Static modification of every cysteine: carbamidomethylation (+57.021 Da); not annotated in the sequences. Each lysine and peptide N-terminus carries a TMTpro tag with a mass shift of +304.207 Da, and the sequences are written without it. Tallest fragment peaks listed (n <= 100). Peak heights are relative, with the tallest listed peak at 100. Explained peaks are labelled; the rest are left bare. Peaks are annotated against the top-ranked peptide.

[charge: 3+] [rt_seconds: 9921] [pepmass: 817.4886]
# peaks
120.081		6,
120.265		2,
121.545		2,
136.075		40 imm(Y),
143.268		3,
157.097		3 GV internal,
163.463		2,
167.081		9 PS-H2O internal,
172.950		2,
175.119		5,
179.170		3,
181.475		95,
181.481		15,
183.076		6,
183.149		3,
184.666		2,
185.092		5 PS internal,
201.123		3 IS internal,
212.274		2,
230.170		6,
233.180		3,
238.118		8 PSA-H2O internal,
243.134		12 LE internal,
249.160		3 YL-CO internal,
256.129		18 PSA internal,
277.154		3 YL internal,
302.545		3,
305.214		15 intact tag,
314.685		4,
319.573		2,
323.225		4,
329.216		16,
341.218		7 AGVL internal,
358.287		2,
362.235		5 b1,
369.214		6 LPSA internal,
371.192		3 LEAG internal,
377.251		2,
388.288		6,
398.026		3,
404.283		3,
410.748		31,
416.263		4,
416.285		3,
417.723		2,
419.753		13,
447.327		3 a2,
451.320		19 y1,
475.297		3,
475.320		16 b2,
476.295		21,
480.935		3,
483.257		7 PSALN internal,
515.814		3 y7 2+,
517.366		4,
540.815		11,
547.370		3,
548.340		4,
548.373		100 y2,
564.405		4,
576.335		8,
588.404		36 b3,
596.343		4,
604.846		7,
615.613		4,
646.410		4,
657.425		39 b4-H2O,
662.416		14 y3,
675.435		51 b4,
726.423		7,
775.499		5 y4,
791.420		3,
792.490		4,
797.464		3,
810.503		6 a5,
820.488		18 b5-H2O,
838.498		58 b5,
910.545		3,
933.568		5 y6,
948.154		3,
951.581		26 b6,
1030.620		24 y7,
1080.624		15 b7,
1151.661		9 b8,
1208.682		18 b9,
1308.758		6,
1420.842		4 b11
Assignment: GLISYLEAGVLPSALNPK - almost certain
PTMs: only the fixed ones
Matched intensity: 63%
Bonds covered: 15 of 17
Observed mass: 2449.444 Da
Residues whose order the peaks leave open: V10-L11, S13-A14

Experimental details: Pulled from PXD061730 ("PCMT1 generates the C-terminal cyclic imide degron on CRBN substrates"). The study covers Homo sapiens and Mus musculus. Sample details: run type: fraction series; material: hippocampus; tmt channels: wild type and Crbn knockout mice (4 each); fraction: 10. Protein digestion was performed with trypsin. The instrument in this experiment was Orbitrap Eclipse; ions were fragmented by HCD.